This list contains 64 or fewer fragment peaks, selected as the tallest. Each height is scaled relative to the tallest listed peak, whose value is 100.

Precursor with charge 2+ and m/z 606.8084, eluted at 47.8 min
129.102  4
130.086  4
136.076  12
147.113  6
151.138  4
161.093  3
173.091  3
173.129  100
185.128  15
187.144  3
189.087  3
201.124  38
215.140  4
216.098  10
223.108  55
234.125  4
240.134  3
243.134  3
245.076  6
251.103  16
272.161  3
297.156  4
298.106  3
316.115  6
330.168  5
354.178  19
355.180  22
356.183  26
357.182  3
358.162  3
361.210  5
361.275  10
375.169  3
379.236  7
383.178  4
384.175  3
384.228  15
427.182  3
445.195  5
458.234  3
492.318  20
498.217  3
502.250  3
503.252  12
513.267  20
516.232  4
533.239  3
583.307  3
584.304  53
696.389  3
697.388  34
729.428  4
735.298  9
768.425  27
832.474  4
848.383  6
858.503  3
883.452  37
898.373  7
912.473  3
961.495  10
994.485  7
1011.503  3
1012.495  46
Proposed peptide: SLEDALAEAQR(+10.01), 0.99
Mods: a heavy SILAC label on R11 | Calculated mass: 1211.6021 Da | Error: +0.1 ppm | Share of listed intensity explained: 56% | From protein: Structural maintenance of chromosomes protein 2 (SMC2, O95347) | Protein positions: 298-308 | Residues whose order the peaks leave open: S1-L2, A9-Q10
Fragment assignments:
| m/z | ion |
|---|---|
| 173.129 | a2 |
| 584.304 | y5 |
| 1012.495 | y9 |
| 201.124 | b2 |
| 883.452 | y8 |
| 697.388 | y6 |
| 768.425 | y7 |
| 513.267 | y4 |
| 384.228 | y3 |
| 185.128 | y1 |
| 994.485 | y9-H2O |
| 316.115 | int EDA |
| 245.076 | int ED |
| 445.195 | b4 |
| 330.168 | b3 |
| 215.140 | int LE-CO |
| 516.232 | b5 |
| 498.217 | b5-H2O |
| 298.106 | int EDA-H2O |
| 358.162 | int LED |
| 427.182 | b4-H2O |
| 243.134 | int LE |

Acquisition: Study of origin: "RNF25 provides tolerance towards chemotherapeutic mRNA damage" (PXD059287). In terms of species, the sample is from Homo sapiens. Recorded for this sample: strain: HAP1; material: cells; dose: 5 µM; time: 4 hours; extract: diGly (ubiquitin remnant) peptide enrichment. Digestion enzyme: trypsin. The mass spectrometer used was Q Exactive Plus, with HCD as the fragmentation method.